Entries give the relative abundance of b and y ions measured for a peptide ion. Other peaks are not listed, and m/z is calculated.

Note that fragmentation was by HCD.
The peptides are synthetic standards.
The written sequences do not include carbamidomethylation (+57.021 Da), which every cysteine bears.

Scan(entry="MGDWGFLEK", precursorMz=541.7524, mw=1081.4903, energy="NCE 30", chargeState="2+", peak_mz=np.array([147.113, 189.069, 276.155, 304.096, 389.239, 490.175, 536.308, 593.329, 694.265, 779.409, 894.436, 951.457]), height=np.array([8, 16, 8, 19, 13, 2, 7, 36, 2, 37, 32, 100]), label=["y1", "b2", "y2", "b3", "y3", "b4", "y4", "y5", "b6", "y6", "y7", "y8"])

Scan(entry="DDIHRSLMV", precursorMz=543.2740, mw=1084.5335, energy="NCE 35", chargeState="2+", peak_mz=np.array([118.086, 231.061, 249.127, 319.156, 344.145, 362.672, 371.705, 419.214, 428.247, 481.204, 484.735, 485.761, 605.344, 637.305, 724.337, 742.403, 837.421, 855.487, 968.462]), height=np.array([27, 27, 43, 25, 1, 100, 55, 82, 26, 9, 21, 5, 52, 13, 30, 92, 51, 12, 13]), label=["y1", "b2", "y2", "b5^2+", "b3", "b6^2+", "y6^2+", "b7^2+", "y7^2+", "b4", "b8^2+", "y8^2+", "y5", "b5", "b6", "y6", "b7", "y7", "b8"])

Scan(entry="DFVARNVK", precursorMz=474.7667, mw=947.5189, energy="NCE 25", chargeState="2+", peak_mz=np.array([147.113, 246.181, 263.103, 294.185, 343.719, 360.224, 362.171, 401.714, 417.253, 516.325, 587.362, 589.309, 686.431, 703.352, 802.421]), height=np.array([38, 4, 56, 4, 38, 4, 12, 4, 100, 4, 62, 3, 76, 31, 48]), label=["y1", "y2", "b2", "y5^2+", "y6^2+", "y3", "b3", "b7^2+", "y7^2+", "y4", "y5", "b5", "y6", "b6", "b7"])